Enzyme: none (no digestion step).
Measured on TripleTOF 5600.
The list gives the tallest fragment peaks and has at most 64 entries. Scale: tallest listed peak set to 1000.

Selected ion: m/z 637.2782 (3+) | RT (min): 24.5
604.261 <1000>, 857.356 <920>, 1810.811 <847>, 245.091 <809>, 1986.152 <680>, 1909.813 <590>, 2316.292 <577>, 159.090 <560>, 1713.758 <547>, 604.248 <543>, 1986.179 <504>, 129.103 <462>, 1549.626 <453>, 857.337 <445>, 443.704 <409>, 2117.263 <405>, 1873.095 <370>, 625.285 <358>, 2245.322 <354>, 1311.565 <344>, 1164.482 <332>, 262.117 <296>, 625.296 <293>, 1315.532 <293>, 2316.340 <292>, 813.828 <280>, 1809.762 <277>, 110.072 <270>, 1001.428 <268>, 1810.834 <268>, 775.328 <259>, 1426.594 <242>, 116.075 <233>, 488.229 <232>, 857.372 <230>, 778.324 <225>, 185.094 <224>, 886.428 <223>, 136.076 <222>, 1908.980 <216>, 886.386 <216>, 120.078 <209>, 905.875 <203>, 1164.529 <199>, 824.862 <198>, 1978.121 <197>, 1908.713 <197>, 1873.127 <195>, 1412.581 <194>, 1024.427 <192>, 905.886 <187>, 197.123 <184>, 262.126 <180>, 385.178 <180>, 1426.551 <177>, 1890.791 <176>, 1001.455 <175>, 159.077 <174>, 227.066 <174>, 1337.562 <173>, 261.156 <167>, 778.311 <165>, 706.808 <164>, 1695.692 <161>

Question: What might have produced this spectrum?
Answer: VPSAEDFYDCRVEHWG, 99%

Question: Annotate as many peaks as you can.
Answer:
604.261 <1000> [?], 857.356 <920> [y14++], 1810.811 <847> [?], 245.091 <809> [?], 1986.152 <680> [?], 1909.813 <590> [parent], 2316.292 <577> [?], 159.090 <560> [immonium W], 1713.758 <547> [?], 604.248 <543> [?], 1986.179 <504> [?], 129.103 <462> [?], 1549.626 <453> [?], 857.337 <445> [?], 443.704 <409> [y7++], 2117.263 <405> [?], 1873.095 <370> [?], 625.285 <358> [?], 2245.322 <354> [?], 1311.565 <344> [y10], 1164.482 <332> [y9], 262.117 <296> [y2], 625.296 <293> [?], 1315.532 <293> [?], 2316.340 <292> [?], 813.828 <280> [y13++], 1809.762 <277> [?], 110.072 <270> [immonium H], 1001.428 <268> [y8], 1810.834 <268> [?], 775.328 <259> [?], 1426.594 <242> [y11], 116.075 <233> [?], 488.229 <232> [int(CRVE)], 857.372 <230> [?], 778.324 <225> [?], 185.094 <224> [?], 886.428 <223> [?], 136.076 <222> [immonium Y], 1908.980 <216> [?], 886.386 <216> [y7], 120.078 <209> [immonium F], 905.875 <203> [y15++], 1164.529 <199> [?], 824.862 <198> [b14++], 1978.121 <197> [?], 1908.713 <197> [?], 1873.127 <195> [?], 1412.581 <194> [?], 1024.427 <192> [b9], 905.886 <187> [?], 197.123 <184> [?], 262.126 <180> [?], 385.178 <180> [?], 1426.551 <177> [?], 1890.791 <176> [?], 1001.455 <175> [?], 159.077 <174> [?], 227.066 <174> [?], 1337.562 <173> [?], 261.156 <167> [?], 778.311 <165> [y12++], 706.808 <164> [?], 1695.692 <161> [y14-H2O]

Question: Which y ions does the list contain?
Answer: y2, y7, y8, y9, y10, y11, y12, y13, y14 and y15.